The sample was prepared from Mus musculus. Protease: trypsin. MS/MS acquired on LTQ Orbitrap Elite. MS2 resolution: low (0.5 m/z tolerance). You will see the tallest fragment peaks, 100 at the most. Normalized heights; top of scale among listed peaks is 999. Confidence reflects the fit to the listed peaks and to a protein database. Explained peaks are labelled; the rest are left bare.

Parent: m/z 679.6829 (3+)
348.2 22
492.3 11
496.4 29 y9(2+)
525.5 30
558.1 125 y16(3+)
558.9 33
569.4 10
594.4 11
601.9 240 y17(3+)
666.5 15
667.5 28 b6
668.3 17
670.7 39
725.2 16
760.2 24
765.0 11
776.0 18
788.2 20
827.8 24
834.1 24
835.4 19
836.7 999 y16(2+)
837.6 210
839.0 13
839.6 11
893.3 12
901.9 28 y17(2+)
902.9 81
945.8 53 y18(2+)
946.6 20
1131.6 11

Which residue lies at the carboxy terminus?
Lysine, i.e. K.

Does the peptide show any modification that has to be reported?
Yes, it bears a heavy SILAC label on K7 and a heavy SILAC label on K19.

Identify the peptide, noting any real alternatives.
FSMPGFK(+8)GEGPEVDVSLPK(+8)
Est. probability: 99%

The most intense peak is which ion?
The signal at m/z 836.7 corresponds to y16(2+), namely the last 16 residues (PGFKGEGPEVDVSLPK), charge 2+.

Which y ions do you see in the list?
y9, y16, y17 and y18.

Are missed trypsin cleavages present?
No.